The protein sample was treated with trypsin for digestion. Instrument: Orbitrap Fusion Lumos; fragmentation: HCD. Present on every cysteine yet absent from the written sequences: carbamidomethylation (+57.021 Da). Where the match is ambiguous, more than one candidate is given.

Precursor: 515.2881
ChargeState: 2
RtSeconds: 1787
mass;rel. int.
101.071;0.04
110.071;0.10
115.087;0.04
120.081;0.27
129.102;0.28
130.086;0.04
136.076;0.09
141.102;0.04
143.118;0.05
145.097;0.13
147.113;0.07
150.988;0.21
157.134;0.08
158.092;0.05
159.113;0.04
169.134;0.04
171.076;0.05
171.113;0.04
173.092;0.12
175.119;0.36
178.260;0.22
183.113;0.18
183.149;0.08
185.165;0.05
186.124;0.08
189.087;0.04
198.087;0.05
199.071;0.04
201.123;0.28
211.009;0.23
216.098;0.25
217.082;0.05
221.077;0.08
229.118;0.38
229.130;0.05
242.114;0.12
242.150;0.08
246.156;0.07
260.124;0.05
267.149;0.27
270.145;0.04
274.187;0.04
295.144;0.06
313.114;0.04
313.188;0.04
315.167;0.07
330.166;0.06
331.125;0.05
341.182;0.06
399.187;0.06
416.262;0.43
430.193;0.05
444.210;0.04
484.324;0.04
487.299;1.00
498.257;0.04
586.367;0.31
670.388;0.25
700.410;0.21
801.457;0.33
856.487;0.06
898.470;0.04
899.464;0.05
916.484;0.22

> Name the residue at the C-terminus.
R = arginine.

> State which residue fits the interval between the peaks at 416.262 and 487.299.
A difference of 71.037 is observed; it matches alanine (A), residue mass 71.037.

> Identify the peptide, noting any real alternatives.
1. LDTNVAGLAR, probability 99%

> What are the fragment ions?
175.119: y1 +R; 246.156: y2 +A; 416.262: y4 +GL; 487.299: y5 +A; 586.367: y6 +V; 700.410: y7 +N; 801.457: y8 +T; 916.484: y9 +D; 229.118: b2 +LD; 330.166: b3 +T; 444.210: b4 +N; 158.092: y1-NH3; 229.130: y2-NH3; 898.470: y9-H2O; 899.464: y9-NH3; 201.123: a2; 143.118: int(VA-CO); 171.113: int(VA); 189.087: int(DT-CO); 198.087: int(TN-H2O); 199.071: int(DT-H2O); 216.098: int(TN); 217.082: int(DT); 242.150: int(AGL); 313.114: int(DTN-H2O); 313.188: int(AGLA); 315.167: int(TNV); 331.125: int(DTN); 430.193: int(DTNV)

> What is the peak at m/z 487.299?
At m/z 487.299 the ion is y5, which denotes the last 5 residues (AGLAR), charge 1+.

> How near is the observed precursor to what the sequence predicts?
The m/z calculates to 515.2880, so the error is +0.2 ppm.

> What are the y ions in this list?
y1, y2, y4, y5, y6, y7, y8 and y9.